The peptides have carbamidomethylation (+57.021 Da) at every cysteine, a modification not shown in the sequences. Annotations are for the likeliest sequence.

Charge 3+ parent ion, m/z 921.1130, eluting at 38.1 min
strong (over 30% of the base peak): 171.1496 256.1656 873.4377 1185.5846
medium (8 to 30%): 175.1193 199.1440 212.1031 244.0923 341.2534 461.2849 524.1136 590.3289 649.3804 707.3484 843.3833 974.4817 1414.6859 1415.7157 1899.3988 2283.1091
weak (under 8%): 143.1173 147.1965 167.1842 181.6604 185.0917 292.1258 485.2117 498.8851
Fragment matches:
ion	m/z
y1 +R	175.1193
y4 +ASK	461.2849
y5 +E	590.3289
y8 +PAD	873.4377
y9 +T	974.4817
y11 +PN	1185.5846
y13 +TQ	1414.6859
b2 +VV	199.1440
b3 +G	256.1656
a2	171.1496
int(PN)	212.1031
int(QD)	244.0923
Likeliest peptide: VVGILESDYQDQTQPNTPADEASKR 90%
Molecular formula: C116H185N33O45
Explained intensity: 72%
Bonds covered: 9 of 24
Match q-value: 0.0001
Species: Madurella mycetomatis
Precursor neutral mass: 2760.317 Da
Residues the ladder does not order: I4-Q12, T13-Q14, P15-N16, P18-D20, A22-K24

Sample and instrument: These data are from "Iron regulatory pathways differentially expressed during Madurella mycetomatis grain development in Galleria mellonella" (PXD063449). Species of origin: Madurella mycetomatis. The sample was digested using trypsin. Instrument: Q Exactive (fragmentation by HCD).